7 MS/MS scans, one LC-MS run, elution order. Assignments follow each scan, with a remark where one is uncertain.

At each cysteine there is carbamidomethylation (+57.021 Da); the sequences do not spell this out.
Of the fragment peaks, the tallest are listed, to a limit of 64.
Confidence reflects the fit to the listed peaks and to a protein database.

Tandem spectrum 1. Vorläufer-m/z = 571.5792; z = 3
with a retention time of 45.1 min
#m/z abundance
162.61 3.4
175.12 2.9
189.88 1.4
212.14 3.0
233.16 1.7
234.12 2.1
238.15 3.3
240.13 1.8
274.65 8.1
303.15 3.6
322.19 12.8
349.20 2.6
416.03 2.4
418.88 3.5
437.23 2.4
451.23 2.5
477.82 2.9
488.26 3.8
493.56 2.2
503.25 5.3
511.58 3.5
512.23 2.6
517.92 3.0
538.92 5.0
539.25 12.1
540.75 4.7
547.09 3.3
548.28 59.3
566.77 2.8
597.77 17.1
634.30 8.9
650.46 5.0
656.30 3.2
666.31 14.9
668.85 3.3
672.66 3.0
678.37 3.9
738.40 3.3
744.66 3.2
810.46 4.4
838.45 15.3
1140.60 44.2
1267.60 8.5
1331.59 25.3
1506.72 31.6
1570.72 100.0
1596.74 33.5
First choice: T[+79.9663]SIHNFM[+15.9949]THPEFR (0.60); else TS[+79.9663]IHNFM[+15.9949]THPEFR (0.40)
Localization is not certain.
Fragment annotation, assuming the first: 175.12 y1, 274.65 y4²⁺, 322.19 y2, 451.23 y3, 538.92 prec-H3PO4³⁺, 540.75 y8²⁺, 548.28 y4, 597.77 y9²⁺, 634.30 y10-CH4SO²⁺, 666.31 y10²⁺, 1267.60 y10-CH4SO, 1331.59 y10

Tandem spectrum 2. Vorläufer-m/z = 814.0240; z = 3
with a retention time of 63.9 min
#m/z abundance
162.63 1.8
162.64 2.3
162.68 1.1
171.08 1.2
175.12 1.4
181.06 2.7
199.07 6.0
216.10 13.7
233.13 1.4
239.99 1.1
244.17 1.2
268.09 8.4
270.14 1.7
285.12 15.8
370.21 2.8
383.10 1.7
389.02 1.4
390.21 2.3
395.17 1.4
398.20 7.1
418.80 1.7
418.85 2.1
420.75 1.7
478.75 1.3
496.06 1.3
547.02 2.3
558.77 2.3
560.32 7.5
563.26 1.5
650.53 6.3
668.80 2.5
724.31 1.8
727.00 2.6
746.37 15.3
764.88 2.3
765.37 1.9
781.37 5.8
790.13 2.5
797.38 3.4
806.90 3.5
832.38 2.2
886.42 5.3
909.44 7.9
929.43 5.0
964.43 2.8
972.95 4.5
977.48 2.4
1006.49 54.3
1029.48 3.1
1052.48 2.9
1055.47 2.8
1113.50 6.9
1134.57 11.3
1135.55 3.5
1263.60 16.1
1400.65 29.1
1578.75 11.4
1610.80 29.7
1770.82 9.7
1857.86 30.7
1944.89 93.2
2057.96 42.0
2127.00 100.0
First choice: SQS[+79.9663]LSSCPLHEQPYGEAVSQR (0.99)
Monoisotopic mass: 2439.0526 Da
Fragment annotation: 175.12 y1, 199.07 b2-NH3, 216.10 b2, 285.12 b3-H3PO4, 383.10 b3, 390.21 y3, 395.17 internal HEQ, 398.20 b4-H3PO4, 558.77 y10-H2O²⁺, 560.32 y5, 668.80 b12-H3PO4²⁺, 746.37 y7, 781.37 prec-H3PO4³⁺, 797.38 y14-NH3²⁺, 909.44 y8, 929.43 y16²⁺, 964.43 y17-NH3²⁺, 972.95 y17²⁺, 1006.49 y9, 1029.48 y18²⁺, 1134.57 y10, 1263.60 y11, 1400.65 y12, 1610.80 y14, 1770.82 y15, 1857.86 y16, 1944.89 y17, 2057.96 y18, 2127.00 y19-H3PO4

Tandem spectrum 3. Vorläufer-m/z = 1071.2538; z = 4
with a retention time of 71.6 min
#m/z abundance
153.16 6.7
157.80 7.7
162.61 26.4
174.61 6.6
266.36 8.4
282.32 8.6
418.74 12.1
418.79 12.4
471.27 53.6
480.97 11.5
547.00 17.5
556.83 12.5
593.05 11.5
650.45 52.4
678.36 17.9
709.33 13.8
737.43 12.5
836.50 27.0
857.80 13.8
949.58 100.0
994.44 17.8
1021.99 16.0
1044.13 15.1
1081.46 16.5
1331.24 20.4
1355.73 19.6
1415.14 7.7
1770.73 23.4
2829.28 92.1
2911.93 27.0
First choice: RPTPATLVIYNEPSASGDDKQTTSNQTEAQSDQLS[+79.9663]PAQR (0.60); else other (0.40)
Fragment annotation: 471.27 y4, 556.83 b10²⁺, 678.36 b12²⁺, 737.43 b7, 836.50 b8, 949.58 b9, 994.44 y8, 1081.46 y9, 1355.73 b12, 1415.14 y27-H3PO4²⁺, 2829.28 y27-H3PO4

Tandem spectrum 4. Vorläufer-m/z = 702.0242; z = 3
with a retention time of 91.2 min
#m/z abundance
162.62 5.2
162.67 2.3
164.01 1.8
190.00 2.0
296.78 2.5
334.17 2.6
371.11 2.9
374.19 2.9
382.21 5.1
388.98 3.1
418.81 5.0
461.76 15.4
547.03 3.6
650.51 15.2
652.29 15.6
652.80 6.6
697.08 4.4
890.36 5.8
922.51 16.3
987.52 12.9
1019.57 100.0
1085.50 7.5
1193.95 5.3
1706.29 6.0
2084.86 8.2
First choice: APQPSVS[+79.9663]PQIPPSAELHLR (0.45); else APQPS[+79.9663]VSPQIPPSAELHLR (0.10); else other (0.45)
Localization is not certain.
Fragment annotation, assuming the first: 461.76 y8²⁺, 922.51 y8, 987.52 b10-H3PO4, 1019.57 y9, 1085.50 b10

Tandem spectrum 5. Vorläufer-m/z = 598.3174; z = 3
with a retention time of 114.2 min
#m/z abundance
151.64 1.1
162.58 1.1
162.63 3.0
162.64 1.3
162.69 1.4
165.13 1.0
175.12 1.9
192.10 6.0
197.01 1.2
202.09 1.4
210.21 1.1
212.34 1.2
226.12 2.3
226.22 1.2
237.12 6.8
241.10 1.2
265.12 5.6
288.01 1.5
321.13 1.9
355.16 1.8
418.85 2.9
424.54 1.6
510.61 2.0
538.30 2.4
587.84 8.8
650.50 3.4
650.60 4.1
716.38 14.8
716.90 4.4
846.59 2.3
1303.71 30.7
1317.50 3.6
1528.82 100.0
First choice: YTPQEVAMATVSALRR (0.90)
Monoisotopic mass: 1791.9302 Da
Fragment annotation: 175.12 y1, 226.12 internal PQ, 237.12 a2, 265.12 b2, 355.16 internal PQE, 538.30 y10²⁺, 587.84 y11²⁺, 716.38 y13²⁺, 1303.71 y12, 1528.82 y14

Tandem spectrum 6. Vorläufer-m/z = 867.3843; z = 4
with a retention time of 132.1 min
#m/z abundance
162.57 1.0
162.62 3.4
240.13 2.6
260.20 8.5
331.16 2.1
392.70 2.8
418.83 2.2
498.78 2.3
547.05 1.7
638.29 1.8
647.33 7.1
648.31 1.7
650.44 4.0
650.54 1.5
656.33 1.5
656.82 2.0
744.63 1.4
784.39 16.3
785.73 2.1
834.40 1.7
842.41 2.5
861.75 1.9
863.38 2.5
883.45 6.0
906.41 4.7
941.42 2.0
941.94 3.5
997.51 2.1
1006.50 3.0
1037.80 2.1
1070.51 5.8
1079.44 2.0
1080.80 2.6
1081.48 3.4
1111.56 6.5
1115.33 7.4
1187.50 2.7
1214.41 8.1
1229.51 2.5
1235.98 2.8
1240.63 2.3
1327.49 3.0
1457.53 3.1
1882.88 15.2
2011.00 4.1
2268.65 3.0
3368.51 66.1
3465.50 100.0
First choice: KSDS[+79.9663]EEEDDVIEKAELEEAEDLVHEEELK (0.90); else KS[+79.9663]DSEEEDDVIEKAELEEAEDLVHEEELK (0.05)
Localization is not certain.
Monoisotopic mass: 3465.5084 Da
Fragment annotation, assuming the first: 260.20 y2, 331.16 b3, 392.70 y6²⁺, 498.78 y8²⁺, 647.33 y5, 656.33 y11²⁺, 784.39 y6, 883.45 y7, 941.94 y16²⁺, 1070.51 y18²⁺, 1111.56 y9, 1115.33 b9, 1214.41 b10, 1229.51 b11-H3PO4, 1235.98 b21²⁺, 1240.63 y10, 1327.49 b11, 1882.88 y16, 2011.00 y17

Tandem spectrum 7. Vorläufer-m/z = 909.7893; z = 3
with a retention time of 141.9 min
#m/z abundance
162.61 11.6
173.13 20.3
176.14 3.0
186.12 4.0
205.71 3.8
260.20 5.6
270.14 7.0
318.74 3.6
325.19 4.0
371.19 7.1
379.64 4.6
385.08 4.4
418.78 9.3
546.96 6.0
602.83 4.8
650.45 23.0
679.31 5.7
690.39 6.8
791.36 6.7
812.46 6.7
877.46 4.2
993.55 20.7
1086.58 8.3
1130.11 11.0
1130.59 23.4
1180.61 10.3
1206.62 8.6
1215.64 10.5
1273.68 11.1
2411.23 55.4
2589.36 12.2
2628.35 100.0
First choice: S[+79.9663]LSTSGESLYHVLGVDKLATVDDIK (0.65); else SLS[+79.9663]TSGESLYHVLGVDKLATVDDIK (0.20); else other (0.15)
Localization is not certain.
Fragment annotation, assuming the first: 260.20 y2, 270.14 b3-H3PO4, 371.19 b4-H3PO4, 993.55 y18²⁺, 1086.58 y20²⁺, 1130.11 y21²⁺, 1180.61 y22²⁺, 1215.64 y23-NH3²⁺, 1273.68 y12

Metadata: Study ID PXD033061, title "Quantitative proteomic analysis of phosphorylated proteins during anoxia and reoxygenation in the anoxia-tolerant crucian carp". The sample was obtained from Carassius carassius. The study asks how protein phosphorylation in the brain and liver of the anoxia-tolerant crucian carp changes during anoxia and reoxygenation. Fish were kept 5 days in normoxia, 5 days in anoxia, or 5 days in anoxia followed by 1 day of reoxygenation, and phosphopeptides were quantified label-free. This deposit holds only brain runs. Conditions of this sample: material: brain; extract: phosphopeptides (TiO2 enrichment). Digestion of the proteins employed trypsin. Spectra from Q Exactive.